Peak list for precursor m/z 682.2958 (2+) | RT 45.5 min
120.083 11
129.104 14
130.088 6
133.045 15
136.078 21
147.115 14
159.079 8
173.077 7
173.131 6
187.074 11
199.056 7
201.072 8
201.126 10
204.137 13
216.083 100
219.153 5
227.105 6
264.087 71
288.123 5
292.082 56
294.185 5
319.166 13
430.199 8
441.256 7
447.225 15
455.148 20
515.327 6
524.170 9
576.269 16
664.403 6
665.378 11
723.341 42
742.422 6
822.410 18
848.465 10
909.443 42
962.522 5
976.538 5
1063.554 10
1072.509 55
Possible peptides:
1. C(+57.02)MYSVFEQDGK (prob. 99%)
Modifications: carbamidomethylation on C1; Chemical formula: C58H86N14O20S2; Calculated monoisotopic mass: 1362.5584 Da; Error: +13.6 ppm; Cleavages seen: 9 of 10; Termini: one end was not made by the enzyme; Order not shown by the fragments: C1-M2
Fragment matches:
m/z 120.083: immonium F
m/z 129.104: y1-H2O
m/z 130.088: y1-NH3
m/z 133.045: a1
m/z 136.078: immonium Y
m/z 147.115: y1
m/z 204.137: y2
m/z 264.087: a2
m/z 292.082: b2
m/z 319.166: y3
m/z 430.199: y4-NH3
m/z 447.225: y4
m/z 455.148: b3
m/z 524.170: b4-H2O
m/z 576.269: y5
m/z 723.341: y6
m/z 822.410: y7
m/z 909.443: y8
m/z 1072.509: y9

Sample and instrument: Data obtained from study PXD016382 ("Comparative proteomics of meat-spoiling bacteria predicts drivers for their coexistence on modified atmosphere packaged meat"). Sample details: material: bacterial cells; medium: meat simulation medium; time: exponential growth phase. Proteolytic enzyme: trypsin. Tandem mass spectra were obtained on Q Exactive HF-X by means of HCD fragmentation.